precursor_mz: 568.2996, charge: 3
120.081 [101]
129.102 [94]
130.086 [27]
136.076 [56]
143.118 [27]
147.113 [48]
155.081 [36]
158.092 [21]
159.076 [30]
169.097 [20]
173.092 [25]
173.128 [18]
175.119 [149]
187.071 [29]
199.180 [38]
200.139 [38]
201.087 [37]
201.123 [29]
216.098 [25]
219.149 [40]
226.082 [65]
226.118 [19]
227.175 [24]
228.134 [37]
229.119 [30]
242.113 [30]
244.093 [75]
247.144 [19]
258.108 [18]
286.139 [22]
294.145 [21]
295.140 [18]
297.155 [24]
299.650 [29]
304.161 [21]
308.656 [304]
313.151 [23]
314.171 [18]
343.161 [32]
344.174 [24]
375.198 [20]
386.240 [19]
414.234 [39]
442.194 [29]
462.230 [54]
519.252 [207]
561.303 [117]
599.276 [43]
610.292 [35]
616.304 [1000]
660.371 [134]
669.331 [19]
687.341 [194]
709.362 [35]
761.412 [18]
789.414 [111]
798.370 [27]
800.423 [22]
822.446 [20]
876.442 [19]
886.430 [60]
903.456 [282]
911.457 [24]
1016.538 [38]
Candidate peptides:
- KADVFVENIAPGSAER - 99%
Modifications: none; Monoisotopic mass: 1701.8686 Da; Mass error: +4.9 ppm; Backbone bonds with an ion: 13 of 15; Observed mass: 1701.877 Da; Order taken from the database: K1-A2, D3-V4
What each peak is: {"120.08": "imm(F)", "155.08": "int PG", "158.09": "y1-NH3", "159.08": "int SA", "169.10": "int AP", "173.09": "int AE-CO", "175.12": "y1", "187.07": "int AD", "200.14": "b2", "201.09": "int AE", "201.12": "int VE-CO", "216.10": "int GSA", "219.15": "int VF-CO", "226.08": "int EN-H2O", "226.12": "int APG", "228.13": "int NI", "229.12": "int VE", "242.11": "int PGS", "244.09": "int EN", "247.14": "int VF", "286.14": "int ADV", "297.16": "b3-H2O", "299.65": "y6-H2O++", "304.16": "y2", "308.66": "y6++", "313.15": "int APGS", "343.16": "int VEN", "344.17": "y7++", "375.20": "y3", "386.24": "a4", "414.23": "b4", "442.19": "int PGSAE", "462.23": "y4", "519.25": "y5", "561.30": "b5", "599.28": "y6-NH3", "616.30": "y6", "660.37": "b6", "669.33": "y7-H2O", "687.34": "y7", "789.41": "b7", "800.42": "y8", "886.43": "b8-NH3", "903.46": "b8", "1016.54": "b9"}

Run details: Digestion enzyme: trypsin. Instrument: Q Exactive (fragmentation by HCD).